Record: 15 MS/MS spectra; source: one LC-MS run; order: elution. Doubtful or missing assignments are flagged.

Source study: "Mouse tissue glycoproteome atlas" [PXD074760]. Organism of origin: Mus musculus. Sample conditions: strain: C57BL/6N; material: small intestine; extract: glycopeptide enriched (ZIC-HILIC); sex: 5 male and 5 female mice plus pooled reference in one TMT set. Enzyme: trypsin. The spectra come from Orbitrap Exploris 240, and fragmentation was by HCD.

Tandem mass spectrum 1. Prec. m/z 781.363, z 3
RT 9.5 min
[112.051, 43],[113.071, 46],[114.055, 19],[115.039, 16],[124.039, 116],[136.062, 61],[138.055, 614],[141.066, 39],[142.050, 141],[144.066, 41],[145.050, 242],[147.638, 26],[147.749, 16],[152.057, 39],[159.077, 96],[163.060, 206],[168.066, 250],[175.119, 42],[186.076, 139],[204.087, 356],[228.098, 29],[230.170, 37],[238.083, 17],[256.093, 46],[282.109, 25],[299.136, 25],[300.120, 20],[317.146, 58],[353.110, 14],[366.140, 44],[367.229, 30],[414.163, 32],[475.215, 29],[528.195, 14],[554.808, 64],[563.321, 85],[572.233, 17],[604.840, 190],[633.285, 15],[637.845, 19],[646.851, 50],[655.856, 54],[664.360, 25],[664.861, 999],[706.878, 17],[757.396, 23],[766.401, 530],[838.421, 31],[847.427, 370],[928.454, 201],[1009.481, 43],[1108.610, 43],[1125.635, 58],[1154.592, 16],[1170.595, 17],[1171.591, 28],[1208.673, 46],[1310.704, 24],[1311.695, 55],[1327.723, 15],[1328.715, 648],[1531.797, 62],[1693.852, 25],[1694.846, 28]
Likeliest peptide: (tmt)-HQNQTLR plus an N-glycan near 1216 Da; its composition is open
Conf.: 0.90
Peaks accounted for:
138.055,oxonium HexNAc fragment
144.066,oxonium HexNAc fragment
168.066,oxonium HexNAc-2H2O
175.119,y1
186.076,oxonium HexNAc-H2O
204.087,oxonium HexNAc
230.170,intact tag
366.140,oxonium HexHexNAc
367.229,b1
528.195,oxonium Hex2HexNAc
563.321,Y0++
664.861,Y1++
766.401,Y2++
838.421,b5
847.427,Y3++
928.454,Y4++
1009.481,Y5++
1125.635,Y0
1328.715,Y1
1531.797,Y2
1693.852,Y3
1694.846,Y3 13C

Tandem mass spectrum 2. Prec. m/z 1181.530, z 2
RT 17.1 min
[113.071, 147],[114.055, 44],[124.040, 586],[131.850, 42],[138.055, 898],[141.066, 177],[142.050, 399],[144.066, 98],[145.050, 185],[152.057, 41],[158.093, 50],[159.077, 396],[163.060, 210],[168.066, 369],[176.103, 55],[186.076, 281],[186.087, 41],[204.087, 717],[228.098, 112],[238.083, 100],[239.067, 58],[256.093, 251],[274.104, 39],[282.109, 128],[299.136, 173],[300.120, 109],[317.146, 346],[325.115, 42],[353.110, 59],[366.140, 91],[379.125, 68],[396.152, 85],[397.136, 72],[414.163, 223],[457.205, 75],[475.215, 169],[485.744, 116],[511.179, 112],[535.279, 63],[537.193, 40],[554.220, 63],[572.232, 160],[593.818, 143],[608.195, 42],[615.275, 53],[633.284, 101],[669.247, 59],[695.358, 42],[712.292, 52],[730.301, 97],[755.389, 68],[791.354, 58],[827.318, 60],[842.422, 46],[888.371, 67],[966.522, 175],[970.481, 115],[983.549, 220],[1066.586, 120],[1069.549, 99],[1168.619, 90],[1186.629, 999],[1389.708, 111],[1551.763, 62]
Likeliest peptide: none found

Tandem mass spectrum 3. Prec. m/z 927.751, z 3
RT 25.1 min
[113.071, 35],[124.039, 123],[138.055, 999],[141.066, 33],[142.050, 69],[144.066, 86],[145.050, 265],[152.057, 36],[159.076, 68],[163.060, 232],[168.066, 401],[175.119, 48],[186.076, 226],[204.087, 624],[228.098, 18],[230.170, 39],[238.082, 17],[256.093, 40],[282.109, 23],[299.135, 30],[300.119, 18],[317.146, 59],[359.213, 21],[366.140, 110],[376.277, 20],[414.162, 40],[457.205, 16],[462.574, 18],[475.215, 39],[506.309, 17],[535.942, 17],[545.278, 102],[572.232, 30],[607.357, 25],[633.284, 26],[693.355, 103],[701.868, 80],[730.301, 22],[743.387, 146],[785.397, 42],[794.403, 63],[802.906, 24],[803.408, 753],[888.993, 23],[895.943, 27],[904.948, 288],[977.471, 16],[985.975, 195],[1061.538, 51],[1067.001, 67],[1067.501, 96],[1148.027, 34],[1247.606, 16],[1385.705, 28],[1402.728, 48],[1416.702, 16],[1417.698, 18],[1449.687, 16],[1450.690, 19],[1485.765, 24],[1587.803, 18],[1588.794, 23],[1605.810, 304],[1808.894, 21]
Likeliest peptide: (tmt)-EADNHTAFIR with an N-glycan of about 1379 Da, composition not settled
Conf.: 0.90
Peaks accounted for:
138.055,oxonium HexNAc fragment
144.066,oxonium HexNAc fragment
168.066,oxonium HexNAc-2H2O
175.119,y1
186.076,oxonium HexNAc-H2O
204.087,oxonium HexNAc
230.170,intact tag
359.213,b1
366.140,oxonium HexHexNAc
506.309,y4
535.942,Y1+++
545.278,b3
607.357,y5
701.868,Y0++
803.408,Y1++
904.948,Y2++
985.975,Y3++
1067.001,Y4++
1067.501,Y4++ 13C
1148.027,Y5++
1402.728,Y0
1605.810,Y1
1808.894,Y2

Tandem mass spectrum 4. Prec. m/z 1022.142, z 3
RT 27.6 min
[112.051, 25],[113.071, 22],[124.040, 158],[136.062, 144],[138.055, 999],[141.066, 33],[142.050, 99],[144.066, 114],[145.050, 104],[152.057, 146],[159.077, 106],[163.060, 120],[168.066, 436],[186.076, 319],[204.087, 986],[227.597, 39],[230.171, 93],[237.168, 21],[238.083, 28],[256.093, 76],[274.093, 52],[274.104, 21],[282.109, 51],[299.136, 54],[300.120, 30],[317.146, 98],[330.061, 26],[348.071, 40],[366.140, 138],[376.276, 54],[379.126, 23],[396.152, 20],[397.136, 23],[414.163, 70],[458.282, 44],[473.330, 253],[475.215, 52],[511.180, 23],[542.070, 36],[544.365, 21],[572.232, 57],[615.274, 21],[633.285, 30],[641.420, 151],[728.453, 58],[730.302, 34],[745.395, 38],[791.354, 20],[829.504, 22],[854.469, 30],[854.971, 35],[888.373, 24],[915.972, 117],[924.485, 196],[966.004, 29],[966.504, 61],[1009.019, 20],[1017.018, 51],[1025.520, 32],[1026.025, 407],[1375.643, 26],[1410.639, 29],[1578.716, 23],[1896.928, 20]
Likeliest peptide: (tmt)-VETGENC(cam)TSPAPK(tmt) with an N-glycan of about 1216 Da, composition not settled
Conf.: 0.90
Peaks accounted for:
138.055,oxonium HexNAc fragment
141.066,internal TG-H2O
144.066,oxonium HexNAc fragment
159.077,internal TG
168.066,oxonium HexNAc-2H2O
186.076,oxonium HexNAc-H2O
204.087,oxonium HexNAc
230.171,intact tag
237.168,y2++
366.140,oxonium HexHexNAc
376.276,y1
458.282,b2
473.330,y2
544.365,y3
641.420,y4
728.453,y5
745.395,b5
829.504,y6
924.485,Y0++
1026.025,Y1++
1375.643,b11

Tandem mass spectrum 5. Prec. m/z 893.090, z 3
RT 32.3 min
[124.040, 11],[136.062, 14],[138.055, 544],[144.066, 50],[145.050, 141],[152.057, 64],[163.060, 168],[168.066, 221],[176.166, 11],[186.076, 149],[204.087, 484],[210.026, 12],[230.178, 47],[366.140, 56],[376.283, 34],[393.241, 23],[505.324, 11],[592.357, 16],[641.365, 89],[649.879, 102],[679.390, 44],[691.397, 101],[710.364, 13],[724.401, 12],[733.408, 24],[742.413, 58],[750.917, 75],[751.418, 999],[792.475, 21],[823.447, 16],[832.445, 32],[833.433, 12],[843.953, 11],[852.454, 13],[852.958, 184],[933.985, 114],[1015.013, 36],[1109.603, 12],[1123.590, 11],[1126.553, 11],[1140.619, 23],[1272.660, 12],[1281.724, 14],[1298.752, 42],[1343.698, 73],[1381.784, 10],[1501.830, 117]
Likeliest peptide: (tmt)-YNISSEK(tmt) with an N-glycan of about 1379 Da, composition not settled
Conf.: 0.90
Peaks accounted for:
138.055,oxonium HexNAc fragment
144.066,oxonium HexNAc fragment
168.066,oxonium HexNAc-2H2O
186.076,oxonium HexNAc-H2O
204.087,oxonium HexNAc
366.140,oxonium HexHexNAc
376.283,y1
393.241,b1
505.324,y2
592.357,y3
649.879,Y0++
679.390,y4
751.418,Y1++
792.475,y5
852.958,Y2++
933.985,Y3++
1015.013,Y4++
1298.752,Y0
1501.830,Y1

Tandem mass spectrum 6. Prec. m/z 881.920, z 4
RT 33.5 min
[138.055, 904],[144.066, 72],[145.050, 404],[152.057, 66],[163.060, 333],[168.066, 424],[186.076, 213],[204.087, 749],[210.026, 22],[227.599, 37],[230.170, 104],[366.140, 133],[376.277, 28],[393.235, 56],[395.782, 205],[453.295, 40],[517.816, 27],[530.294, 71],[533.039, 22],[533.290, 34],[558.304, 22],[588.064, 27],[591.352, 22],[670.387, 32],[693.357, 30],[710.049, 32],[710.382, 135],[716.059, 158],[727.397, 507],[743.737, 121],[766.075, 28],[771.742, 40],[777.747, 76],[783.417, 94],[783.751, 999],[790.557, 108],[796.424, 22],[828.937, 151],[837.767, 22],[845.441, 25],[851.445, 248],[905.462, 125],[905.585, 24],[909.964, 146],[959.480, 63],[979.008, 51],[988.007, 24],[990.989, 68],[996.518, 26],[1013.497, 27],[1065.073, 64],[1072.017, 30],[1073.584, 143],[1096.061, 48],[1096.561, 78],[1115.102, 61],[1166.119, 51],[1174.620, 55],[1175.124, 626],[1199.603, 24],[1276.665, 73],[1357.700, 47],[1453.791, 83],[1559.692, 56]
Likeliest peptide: (tmt)-YHYNGTFEDGK(tmt)K(tmt) plus an N-glycan near 1379 Da; its composition is open
Conf.: 0.90
Peaks accounted for:
138.055,oxonium HexNAc fragment
144.066,oxonium HexNAc fragment
168.066,oxonium HexNAc-2H2O
186.076,oxonium HexNAc-H2O
204.087,oxonium HexNAc
230.170,intact tag
366.140,oxonium HexHexNAc
376.277,y1
393.235,b1
395.782,y3++
453.295,y4++
517.816,y5++
530.294,b2
588.064,Y1++++
591.352,y6++
670.387,y8++
693.357,b3
716.059,Y0+++
783.751,Y1+++
790.557,y3
851.445,Y2+++
905.462,Y3+++
905.585,y4
959.480,Y4+++
1013.497,Y5+++
1073.584,Y0++
1175.124,Y1++
1276.665,Y2++
1357.700,Y3++

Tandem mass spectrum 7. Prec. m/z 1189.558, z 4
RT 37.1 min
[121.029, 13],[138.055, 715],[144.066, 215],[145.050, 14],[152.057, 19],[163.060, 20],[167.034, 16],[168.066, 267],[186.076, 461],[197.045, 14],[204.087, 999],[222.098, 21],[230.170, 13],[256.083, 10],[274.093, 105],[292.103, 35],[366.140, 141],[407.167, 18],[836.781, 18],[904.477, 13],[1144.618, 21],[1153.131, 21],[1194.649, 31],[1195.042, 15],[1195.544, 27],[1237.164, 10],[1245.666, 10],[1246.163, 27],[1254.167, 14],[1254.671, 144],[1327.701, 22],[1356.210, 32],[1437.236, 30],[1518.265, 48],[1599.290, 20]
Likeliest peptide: no confident match

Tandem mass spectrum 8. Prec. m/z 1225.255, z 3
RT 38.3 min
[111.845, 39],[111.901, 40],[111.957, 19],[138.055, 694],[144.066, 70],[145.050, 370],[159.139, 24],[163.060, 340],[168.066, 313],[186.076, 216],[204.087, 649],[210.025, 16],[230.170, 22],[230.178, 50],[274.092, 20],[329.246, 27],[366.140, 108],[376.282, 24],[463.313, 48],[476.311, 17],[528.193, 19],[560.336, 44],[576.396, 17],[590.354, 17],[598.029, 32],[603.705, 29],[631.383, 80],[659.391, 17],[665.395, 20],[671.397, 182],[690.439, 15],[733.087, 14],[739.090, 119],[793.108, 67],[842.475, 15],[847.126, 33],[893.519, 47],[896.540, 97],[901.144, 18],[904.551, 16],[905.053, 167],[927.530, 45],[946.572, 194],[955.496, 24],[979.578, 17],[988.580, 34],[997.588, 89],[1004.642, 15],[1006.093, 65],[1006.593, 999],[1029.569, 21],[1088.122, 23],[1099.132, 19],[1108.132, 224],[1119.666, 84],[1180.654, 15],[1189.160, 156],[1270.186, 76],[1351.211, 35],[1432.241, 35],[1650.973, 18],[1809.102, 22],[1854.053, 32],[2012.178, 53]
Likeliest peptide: (tmt)-VFNGK(tmt)DNISK(tmt) plus an N-glycan near 1865 Da; its composition is open
Conf.: 0.90
Peaks accounted for:
138.055,oxonium HexNAc fragment
144.066,oxonium HexNAc fragment
168.066,oxonium HexNAc-2H2O
186.076,oxonium HexNAc-H2O
204.087,oxonium HexNAc
366.140,oxonium HexHexNAc
376.282,y1
463.313,y2
476.311,b2
528.193,oxonium Hex2HexNAc
560.336,b6++
576.396,y3
590.354,b3
603.705,Y0+++
665.395,b8-NH3++
671.397,Y1+++
690.439,y4
739.090,Y2+++
793.108,Y3+++
847.126,Y4+++
901.144,Y5+++
905.053,Y0++
1004.642,b5
1006.593,Y1++
1108.132,Y2++
1119.666,b6
1189.160,Y3++
1270.186,Y4++
1351.211,Y5++
1809.102,Y0
2012.178,Y1

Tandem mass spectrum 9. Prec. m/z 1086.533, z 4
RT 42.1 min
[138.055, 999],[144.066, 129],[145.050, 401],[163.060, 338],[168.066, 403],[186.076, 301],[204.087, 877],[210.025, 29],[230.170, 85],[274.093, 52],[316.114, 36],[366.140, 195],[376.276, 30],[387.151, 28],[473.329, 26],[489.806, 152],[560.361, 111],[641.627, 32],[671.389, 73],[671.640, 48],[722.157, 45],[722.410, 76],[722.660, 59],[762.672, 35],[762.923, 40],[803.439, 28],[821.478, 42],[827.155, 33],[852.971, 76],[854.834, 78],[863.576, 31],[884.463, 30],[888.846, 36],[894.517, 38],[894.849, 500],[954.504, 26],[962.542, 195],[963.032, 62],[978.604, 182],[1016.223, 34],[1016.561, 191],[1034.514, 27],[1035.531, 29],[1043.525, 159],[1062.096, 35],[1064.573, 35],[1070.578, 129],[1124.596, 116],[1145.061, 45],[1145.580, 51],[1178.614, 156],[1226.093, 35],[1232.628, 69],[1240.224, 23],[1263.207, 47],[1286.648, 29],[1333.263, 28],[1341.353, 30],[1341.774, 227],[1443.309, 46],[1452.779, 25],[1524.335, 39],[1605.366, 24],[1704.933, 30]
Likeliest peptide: (tmt)-YLK(tmt)NGN(HexNAc2Hex9)ATLLRTDSPK(tmt)
Conf.: 0.90
Peaks accounted for:
138.055,oxonium HexNAc fragment
144.066,oxonium HexNAc fragment
168.066,oxonium HexNAc-2H2O
186.076,oxonium HexNAc-H2O
204.087,oxonium HexNAc
230.170,intact tag
366.140,oxonium HexHexNAc
376.276,y1
473.329,y2
560.361,y3
863.576,b3
894.517,Y1+++
1016.223,Y3+++

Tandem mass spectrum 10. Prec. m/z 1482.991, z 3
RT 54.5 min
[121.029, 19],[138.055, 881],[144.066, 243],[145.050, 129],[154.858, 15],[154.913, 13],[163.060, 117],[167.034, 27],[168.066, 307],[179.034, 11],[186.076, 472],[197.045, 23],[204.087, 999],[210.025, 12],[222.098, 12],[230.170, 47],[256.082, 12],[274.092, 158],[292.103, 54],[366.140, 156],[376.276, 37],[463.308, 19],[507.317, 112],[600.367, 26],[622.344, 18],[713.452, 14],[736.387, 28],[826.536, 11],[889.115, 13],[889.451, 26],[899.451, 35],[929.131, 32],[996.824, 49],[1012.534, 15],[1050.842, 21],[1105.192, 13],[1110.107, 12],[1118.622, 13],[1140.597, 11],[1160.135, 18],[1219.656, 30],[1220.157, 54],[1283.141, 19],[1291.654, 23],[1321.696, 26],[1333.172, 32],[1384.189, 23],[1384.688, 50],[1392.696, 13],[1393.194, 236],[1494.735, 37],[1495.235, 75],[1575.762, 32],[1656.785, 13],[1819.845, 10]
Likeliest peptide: (tmt)-YGYRNTSEIEQLYNDMK(tmt) with an N-glycan of about 1865 Da, composition not settled
Conf.: 0.90
Peaks accounted for:
138.055,oxonium HexNAc fragment
144.066,oxonium HexNAc fragment
168.066,oxonium HexNAc-2H2O
186.076,oxonium HexNAc-H2O
204.087,oxonium HexNAc
230.170,intact tag
366.140,oxonium HexHexNAc
376.276,y1
507.317,y2
622.344,y3
736.387,y4
899.451,y5
929.131,Y1+++
996.824,Y2+++
1012.534,y6
1050.842,Y3+++
1140.597,y7
1291.654,Y0++
1393.194,Y1++
1494.735,y10-NH3
1575.762,Y3++
1656.785,Y4++

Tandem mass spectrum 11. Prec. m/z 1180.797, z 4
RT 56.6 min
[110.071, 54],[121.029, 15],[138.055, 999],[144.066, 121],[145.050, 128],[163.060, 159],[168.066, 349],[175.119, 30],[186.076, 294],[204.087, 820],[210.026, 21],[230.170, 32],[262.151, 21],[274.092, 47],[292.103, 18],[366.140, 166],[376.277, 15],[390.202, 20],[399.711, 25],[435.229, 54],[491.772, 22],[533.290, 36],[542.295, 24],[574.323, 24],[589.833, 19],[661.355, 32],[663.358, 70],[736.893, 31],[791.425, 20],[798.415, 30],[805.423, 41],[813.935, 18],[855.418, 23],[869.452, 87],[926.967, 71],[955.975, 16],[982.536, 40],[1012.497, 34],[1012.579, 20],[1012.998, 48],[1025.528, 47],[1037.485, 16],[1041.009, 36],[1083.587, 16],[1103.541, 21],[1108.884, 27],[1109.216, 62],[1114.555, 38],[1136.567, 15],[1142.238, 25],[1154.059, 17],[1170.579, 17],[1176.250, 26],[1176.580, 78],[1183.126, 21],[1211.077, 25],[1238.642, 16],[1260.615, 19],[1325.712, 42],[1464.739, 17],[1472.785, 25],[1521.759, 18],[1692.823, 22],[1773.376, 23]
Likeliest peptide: none found

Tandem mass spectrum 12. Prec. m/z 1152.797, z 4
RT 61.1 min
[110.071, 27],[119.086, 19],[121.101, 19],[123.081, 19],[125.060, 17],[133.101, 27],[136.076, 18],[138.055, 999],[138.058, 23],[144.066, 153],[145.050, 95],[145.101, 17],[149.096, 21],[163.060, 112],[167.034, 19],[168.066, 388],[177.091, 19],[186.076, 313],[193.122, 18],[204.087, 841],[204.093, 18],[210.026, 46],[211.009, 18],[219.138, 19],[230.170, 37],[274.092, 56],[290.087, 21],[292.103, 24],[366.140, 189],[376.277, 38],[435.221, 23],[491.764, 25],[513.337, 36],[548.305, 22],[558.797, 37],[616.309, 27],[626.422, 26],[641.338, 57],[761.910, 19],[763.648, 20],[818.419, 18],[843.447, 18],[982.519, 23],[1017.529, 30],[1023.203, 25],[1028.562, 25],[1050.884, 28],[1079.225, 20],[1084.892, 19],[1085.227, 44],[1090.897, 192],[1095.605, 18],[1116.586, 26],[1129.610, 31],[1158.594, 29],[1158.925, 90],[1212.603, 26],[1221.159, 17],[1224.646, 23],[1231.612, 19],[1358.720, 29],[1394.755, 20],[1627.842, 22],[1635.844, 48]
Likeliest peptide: unidentified

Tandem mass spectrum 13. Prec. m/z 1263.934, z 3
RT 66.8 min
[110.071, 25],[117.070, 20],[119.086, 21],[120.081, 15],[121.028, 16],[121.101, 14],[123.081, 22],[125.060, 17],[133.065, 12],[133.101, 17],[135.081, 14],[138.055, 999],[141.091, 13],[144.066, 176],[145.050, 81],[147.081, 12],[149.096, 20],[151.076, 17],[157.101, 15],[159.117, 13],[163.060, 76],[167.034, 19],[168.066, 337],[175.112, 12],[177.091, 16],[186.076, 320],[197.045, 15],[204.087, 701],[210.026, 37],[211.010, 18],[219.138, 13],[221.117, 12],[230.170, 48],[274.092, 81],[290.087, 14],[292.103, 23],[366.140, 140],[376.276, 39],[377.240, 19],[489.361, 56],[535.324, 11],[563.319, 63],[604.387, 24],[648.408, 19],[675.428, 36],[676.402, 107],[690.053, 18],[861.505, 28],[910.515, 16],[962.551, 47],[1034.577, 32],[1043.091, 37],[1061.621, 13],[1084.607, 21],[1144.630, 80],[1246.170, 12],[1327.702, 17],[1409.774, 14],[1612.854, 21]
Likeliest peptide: (tmt)-FWLPHNVTWADLK(tmt) carrying about 1703 Da of N-glycan of unsettled composition, taking the precursor as the M+2 isotope peak
Conf.: 0.90
Peaks accounted for:
110.071,imm(H)
120.081,imm(F)
138.055,oxonium HexNAc fragment
144.066,oxonium HexNAc fragment
168.066,oxonium HexNAc-2H2O
186.076,oxonium HexNAc-H2O
204.087,oxonium HexNAc
230.170,intact tag
366.140,oxonium HexHexNAc
376.276,y1
377.240,b1
489.361,y2
535.324,a2
563.319,b2
604.387,y3
648.408,a3
675.428,y4
676.402,b3
861.505,y5
910.515,b5
962.551,y6
1043.091,Y0++
1061.621,y7
1144.630,Y1++
1246.170,Y2++
1409.774,y10

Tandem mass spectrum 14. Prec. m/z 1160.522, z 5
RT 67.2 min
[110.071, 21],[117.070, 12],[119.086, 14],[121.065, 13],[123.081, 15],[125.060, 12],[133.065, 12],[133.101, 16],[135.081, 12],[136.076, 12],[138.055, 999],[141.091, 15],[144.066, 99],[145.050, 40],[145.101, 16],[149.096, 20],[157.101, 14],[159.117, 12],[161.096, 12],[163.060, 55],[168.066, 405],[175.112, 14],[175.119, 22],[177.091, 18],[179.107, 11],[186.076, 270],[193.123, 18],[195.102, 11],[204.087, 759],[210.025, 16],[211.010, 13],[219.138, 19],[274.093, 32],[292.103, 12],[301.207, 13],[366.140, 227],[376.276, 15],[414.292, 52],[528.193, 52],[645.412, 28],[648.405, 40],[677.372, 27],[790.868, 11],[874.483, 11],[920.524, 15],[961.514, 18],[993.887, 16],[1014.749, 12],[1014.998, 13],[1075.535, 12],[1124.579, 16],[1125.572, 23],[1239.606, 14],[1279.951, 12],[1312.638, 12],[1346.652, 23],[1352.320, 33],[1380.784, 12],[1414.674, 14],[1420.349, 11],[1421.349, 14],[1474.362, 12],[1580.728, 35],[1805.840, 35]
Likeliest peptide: no reliable match

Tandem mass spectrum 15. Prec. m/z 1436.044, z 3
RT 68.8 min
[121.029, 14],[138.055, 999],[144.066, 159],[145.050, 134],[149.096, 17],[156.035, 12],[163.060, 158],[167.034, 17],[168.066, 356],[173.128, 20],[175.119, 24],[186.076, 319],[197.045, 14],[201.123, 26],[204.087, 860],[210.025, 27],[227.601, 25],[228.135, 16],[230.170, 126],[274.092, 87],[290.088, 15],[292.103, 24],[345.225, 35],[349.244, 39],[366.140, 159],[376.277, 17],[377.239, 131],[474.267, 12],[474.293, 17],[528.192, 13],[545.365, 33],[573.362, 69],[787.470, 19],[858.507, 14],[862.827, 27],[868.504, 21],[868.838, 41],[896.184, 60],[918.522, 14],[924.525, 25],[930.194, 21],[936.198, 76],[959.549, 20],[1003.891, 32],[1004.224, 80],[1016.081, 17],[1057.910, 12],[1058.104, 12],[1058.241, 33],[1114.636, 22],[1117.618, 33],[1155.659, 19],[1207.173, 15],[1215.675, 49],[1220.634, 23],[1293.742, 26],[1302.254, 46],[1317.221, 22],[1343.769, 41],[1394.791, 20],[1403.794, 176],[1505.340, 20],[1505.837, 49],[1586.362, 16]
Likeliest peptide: (tmt)-FPVPFQK(tmt)ENVTATLVELGR plus an N-glycan near 1703 Da; its composition is open
Conf.: 0.90
Peaks accounted for:
138.055,oxonium HexNAc fragment
144.066,oxonium HexNAc fragment
168.066,oxonium HexNAc-2H2O
173.128,internal VT-CO
175.119,y1
186.076,oxonium HexNAc-H2O
201.123,internal VT
204.087,oxonium HexNAc
230.170,intact tag
345.225,y3
349.244,a1
366.140,oxonium HexHexNAc
377.239,b1
474.267,y4
474.293,b2
528.192,oxonium Hex2HexNAc
545.365,a3
573.362,b3
787.470,y7
858.507,y8
868.504,Y0+++
868.838,Y0+++ 13C
936.198,Y1+++
959.549,y9
1003.891,Y2+++
1004.224,Y2+++ 13C
1016.081,b14++
1057.910,Y3+++
1058.241,Y3+++ 13C
1302.254,Y0++
1403.794,Y1++
1505.340,Y2++
1505.837,Y2++ 13C
1586.362,Y3++